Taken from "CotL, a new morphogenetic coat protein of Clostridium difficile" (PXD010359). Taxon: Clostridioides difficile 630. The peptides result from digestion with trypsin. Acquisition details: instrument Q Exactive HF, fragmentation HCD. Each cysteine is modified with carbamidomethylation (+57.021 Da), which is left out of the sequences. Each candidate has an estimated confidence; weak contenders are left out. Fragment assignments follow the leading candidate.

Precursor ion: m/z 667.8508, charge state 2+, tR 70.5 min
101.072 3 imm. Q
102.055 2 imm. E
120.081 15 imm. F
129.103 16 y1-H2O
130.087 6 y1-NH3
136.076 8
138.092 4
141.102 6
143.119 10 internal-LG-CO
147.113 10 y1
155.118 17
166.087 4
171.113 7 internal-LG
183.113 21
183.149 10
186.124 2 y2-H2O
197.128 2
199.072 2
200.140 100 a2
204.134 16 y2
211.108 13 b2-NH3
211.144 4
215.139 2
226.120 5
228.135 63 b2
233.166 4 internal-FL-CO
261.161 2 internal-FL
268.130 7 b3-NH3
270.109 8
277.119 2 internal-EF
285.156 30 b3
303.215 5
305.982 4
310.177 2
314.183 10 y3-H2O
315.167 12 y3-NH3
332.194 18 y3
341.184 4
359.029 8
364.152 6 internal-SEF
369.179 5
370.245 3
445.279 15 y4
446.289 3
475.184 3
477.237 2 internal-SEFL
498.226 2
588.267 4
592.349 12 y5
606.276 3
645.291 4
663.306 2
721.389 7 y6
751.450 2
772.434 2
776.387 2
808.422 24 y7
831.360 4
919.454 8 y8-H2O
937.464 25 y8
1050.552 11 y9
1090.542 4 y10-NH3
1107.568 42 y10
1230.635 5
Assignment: NLGLESEFLQGK [99%]
Mods: none
Intensity explained: 76%
Bond coverage: 10 of 11
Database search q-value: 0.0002
Order taken from the database: N1-L2